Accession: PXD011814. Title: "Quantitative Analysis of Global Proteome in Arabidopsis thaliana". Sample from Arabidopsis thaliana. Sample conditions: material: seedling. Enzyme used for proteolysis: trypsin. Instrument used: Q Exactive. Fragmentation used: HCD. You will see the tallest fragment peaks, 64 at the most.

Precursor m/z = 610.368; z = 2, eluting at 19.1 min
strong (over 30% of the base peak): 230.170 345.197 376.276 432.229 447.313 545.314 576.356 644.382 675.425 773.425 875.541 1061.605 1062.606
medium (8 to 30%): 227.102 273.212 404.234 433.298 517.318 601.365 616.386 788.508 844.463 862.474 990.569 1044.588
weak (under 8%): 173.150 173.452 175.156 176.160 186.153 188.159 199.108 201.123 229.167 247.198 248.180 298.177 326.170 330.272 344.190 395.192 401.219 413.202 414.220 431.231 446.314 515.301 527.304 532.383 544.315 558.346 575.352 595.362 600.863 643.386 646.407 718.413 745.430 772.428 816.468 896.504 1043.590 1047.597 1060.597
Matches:
- [TMT6plex]-DSLVEAK[TMT6plex], probability 95%
Molecular formula: C48[13C]8H96N10[15N]2O17; Calculated mass: 1218.7225 Da; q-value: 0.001; Measured neutral mass: 1218.721 Da; Order not shown by the fragments: none
Peaks accounted for: 201.123 (int(SL)), 230.170 (cleaved tag), 345.197 (b1+), 376.276 (y1+), 404.234 (a2+), 414.220 (b2-H2O+), 432.229 (b2+), 447.313 (y2+), 517.318 (a3+), 527.304 (b3-H2O+), 545.314 (b3+), 558.346 (y3-H2O+), 576.356 (y3+), 601.365 (precursor-H2O++), 616.386 (a4+), 644.382 (b4+), 675.425 (y4+), 745.430 (a5+), 773.425 (b5+), 788.508 (y5+), 816.468 (a6+), 844.463 (b6+), 875.541 (y6+)